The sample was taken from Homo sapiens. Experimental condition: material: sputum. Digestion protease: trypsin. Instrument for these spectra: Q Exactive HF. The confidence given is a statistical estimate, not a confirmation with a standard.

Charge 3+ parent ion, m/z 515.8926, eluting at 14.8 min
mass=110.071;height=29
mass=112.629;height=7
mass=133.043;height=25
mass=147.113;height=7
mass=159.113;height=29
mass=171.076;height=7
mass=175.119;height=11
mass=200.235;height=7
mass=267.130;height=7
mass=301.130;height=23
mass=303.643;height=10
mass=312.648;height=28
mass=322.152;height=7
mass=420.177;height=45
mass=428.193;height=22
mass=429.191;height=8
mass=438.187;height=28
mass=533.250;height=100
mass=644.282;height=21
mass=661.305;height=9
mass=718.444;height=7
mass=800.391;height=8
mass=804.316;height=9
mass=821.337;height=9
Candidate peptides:
  HYHVSTC[Carbamidomethyl]QPTC[Carbamidomethyl]R, 0.99
Modifications: carbamidomethylation on C7 and carbamidomethylation on C11 | Molecular formula: C63H96N22O20S2 | Calculated mass: 1544.6613 Da | Bonds covered: 7 of 11 | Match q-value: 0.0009 | Precursor neutral mass: 1544.656 Da | Order not shown by the fragments: H1-Y2, V4-S5, P9-C11
Peak labels: 533.25 y4; 420.18 b3-H2O; 110.07 immonium H; 312.65 b5 2+; 438.19 b3; 133.04 immonium C(cam); 301.13 b2; 644.28 y5-NH3; 175.12 y1; 303.64 b5-H2O 2+; 804.32 y6-NH3; 661.31 y5; 821.34 y6; 322.15 y5-H2O 2+; 267.13 y4 2+